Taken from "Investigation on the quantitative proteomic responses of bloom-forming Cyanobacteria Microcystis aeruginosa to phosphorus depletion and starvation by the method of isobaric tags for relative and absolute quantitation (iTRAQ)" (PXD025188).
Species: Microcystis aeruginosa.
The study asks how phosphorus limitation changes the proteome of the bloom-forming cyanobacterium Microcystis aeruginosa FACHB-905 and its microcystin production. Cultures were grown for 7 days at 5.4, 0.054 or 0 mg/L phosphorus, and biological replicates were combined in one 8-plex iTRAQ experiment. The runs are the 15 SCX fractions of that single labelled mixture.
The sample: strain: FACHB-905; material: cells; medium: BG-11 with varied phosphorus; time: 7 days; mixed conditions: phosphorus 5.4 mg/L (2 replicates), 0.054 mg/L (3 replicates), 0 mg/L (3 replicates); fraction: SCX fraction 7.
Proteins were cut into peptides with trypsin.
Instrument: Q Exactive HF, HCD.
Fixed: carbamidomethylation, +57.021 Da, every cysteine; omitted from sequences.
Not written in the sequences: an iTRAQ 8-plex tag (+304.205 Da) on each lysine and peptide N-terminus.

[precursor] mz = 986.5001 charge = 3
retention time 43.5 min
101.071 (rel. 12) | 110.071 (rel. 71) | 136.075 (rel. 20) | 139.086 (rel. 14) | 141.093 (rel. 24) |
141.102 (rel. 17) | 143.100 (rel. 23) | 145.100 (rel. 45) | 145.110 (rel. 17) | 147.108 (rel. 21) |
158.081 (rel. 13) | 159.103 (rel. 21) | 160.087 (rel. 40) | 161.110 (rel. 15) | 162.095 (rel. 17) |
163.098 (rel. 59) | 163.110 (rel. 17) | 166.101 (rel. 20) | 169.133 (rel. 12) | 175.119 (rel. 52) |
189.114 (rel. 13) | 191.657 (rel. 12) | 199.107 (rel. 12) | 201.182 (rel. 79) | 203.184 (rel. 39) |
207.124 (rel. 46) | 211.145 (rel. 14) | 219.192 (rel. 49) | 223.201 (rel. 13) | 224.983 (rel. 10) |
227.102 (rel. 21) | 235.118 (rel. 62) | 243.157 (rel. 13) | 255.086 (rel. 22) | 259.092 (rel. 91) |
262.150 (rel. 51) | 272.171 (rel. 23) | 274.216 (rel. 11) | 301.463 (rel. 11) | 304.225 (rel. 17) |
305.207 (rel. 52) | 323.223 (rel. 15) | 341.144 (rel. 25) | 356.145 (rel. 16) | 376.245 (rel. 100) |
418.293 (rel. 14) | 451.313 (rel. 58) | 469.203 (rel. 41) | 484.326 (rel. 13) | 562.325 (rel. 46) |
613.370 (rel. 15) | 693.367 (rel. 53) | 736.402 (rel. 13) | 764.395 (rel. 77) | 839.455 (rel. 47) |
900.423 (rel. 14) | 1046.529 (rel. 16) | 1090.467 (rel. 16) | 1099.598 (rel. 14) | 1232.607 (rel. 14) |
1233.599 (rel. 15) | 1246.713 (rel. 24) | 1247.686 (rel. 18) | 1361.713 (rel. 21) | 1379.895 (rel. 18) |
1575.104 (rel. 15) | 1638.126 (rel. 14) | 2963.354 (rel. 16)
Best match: AWMAPQDQPHENFIFPEEVLPR with an M+2 precursor
Probability correct: 0.75
Runners-up: AWMAPQDQPHEN[Deamidated]FIFPEEVLPR with an M+1 precursor - 0.25
A deamidated peptide is hard to tell from a heavier isotope of the unmodified one.
Protein: Photosystem II D2 protein (psbD1, B0JR69); Organism: Microcystis aeruginosa; Measured neutral mass: 2956.478 Da (M+2 peak)
Fragment ions (best match):
imm Q 101.071
imm H 110.071
y(1) 175.119
y(2) 272.171
internal PQD 341.144
internal PEE 356.145
b(1) 376.245
internal PQDQ 469.203
y(4) 484.326
b(2) 562.325
y(5) 613.370
b(3) 693.367
b(4) 764.395
y(7) 839.455
y(9) 1099.598
b(8) 1232.607